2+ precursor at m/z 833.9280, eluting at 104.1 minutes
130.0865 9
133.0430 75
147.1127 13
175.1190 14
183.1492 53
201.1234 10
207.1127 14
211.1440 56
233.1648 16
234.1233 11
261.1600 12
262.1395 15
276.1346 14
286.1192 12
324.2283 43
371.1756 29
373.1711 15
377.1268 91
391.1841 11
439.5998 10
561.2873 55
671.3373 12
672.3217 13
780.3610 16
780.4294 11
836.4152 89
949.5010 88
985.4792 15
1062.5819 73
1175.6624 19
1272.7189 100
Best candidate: FSC[Carbamidomethyl]PIILFQGLEDK - 50%; else FSC[Carbamidomethyl]PIIIFQGLEDK - 50%
Measured neutral mass: 1665.841 Da
Ions assigned (first sequence):
- y1, 147.1127
- y2, 262.1395
- y3, 391.1841
- y5, 561.2873
- y7, 836.4152
- y8, 949.5010
- y9, 1062.5819
- y10, 1175.6624
- y11, 1272.7189
- y1-NH3, 130.0865
- y3-H2O, 373.1711
- y6-H2O, 671.3373
- y6-NH3, 672.3217
- b3-H2O, 377.1268
- a2, 207.1127
- PI-CO internal, 183.1492
- PI internal, 211.1440
- LF-CO internal, 233.1648
- LF internal, 261.1600
- FQ internal, 276.1346
- PII internal, 324.2283
- C[Carbamidomethyl]PI internal, 371.1756
- immonium C(cam), 133.0430

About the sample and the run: The material is from Cajanus cajan. Sample details: material: leaf. Peptides were produced with trypsin as the protease. Instrument of acquisition: Q Exactive HF.